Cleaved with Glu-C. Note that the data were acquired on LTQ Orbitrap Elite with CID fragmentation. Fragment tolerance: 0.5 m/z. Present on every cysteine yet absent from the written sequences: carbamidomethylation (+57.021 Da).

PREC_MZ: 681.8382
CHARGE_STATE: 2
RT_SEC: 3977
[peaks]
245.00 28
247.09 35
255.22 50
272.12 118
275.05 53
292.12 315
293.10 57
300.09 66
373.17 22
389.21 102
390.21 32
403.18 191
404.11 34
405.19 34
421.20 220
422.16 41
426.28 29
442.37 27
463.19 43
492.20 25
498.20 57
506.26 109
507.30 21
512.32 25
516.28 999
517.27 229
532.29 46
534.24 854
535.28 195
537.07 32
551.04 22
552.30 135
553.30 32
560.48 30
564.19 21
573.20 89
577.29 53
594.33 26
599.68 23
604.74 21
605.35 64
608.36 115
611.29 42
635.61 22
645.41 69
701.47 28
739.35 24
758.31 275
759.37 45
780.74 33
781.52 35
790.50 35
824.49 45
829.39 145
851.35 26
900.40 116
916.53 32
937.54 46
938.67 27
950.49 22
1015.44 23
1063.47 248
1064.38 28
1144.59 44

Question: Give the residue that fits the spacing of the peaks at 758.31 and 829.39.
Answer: Measured gap 71.08 versus residue mass 71.04: a match to alanine (A).

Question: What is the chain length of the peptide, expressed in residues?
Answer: Its length is 12 residues.

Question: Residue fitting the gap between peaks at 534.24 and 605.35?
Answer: The difference is 71.11, which corresponds to alanine (A), residue mass 71.04.

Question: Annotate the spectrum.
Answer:
y5: 573.20
y7 +GK: 758.31
y8 +A: 829.39
y9 +A: 900.40
y10 +Y: 1063.47
y10(2+): 532.29
b2 +WI: 300.09
b3 +Y: 463.19
b4 +A: 534.24
b5 +A: 605.35
b7 +GK: 790.50
b9 +PQ: 1015.44
b10 +E: 1144.59
b11(2+) +A: 608.36
b4-H2O: 516.28
a2: 272.12
a4: 506.26
a5: 577.29
b4-H2O iso1: 517.27
b4 iso1: 535.28
y7 iso1: 759.37
y10 iso1: 1064.38

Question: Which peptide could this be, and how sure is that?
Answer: WIYAAGKPQEAE
Confidence: 0.99
Alternatives: none

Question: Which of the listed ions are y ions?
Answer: y5, y7, y8, y9 and y10.

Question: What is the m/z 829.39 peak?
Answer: For m/z 829.39, the assignment is y8: the last 8 residues (AGKPQEAE), charge 1+.

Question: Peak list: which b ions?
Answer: b2, b3, b4, b5, b7, b9, b10 and b11.

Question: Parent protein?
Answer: CRAL-TRIO domain-containing protein C365.01 (SPBC365.01, Q9UUC2), residues 299 to 310.